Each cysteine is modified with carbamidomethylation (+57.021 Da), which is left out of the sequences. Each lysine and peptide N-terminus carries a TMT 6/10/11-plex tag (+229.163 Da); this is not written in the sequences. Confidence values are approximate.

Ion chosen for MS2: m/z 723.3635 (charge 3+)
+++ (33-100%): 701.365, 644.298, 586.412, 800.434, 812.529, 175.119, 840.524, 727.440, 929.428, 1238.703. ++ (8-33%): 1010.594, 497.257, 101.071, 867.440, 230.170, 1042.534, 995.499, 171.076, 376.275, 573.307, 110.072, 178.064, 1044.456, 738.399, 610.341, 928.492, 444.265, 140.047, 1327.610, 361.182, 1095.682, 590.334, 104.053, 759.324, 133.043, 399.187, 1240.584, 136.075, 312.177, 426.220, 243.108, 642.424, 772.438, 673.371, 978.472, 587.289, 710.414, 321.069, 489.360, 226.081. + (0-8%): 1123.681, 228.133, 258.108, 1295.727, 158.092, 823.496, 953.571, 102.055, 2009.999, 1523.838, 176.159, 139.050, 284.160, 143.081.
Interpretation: VDEQVQNMQEQIANHR - 99%
Modified residues: only the fixed ones
Formula: C86[13C]4H147N28[15N]O31S
Precursor error: +2.0 ppm
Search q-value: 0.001
Organism: Nematostella vectensis
Precursor neutral mass: 2167.069 Da
Marked peaks: {"101.071": "Imm-Q", "102.055": "Imm-E", "104.053": "Imm-M", "110.072": "Imm-H", "158.092": "y1-17", "175.119": "y1", "230.170": "intact tag", "312.177": "y2", "426.220": "y3", "444.265": "b2", "497.257": "y4", "573.307": "b3", "610.341": "y5", "673.371": "a4", "701.365": "b4", "738.399": "y6", "772.438": "a5", "800.434": "b5", "867.440": "y7", "928.492": "b6", "978.472": "y8-17", "995.499": "y8", "1042.534": "b7", "1240.584": "y10"}

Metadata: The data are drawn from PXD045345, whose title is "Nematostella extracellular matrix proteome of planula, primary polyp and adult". Source organism: Nematostella vectensis. Sample conditions: material: decellularized mesoglea (extracellular matrix). Proteins were subjected to digestion with trypsin. MS used: Q Exactive.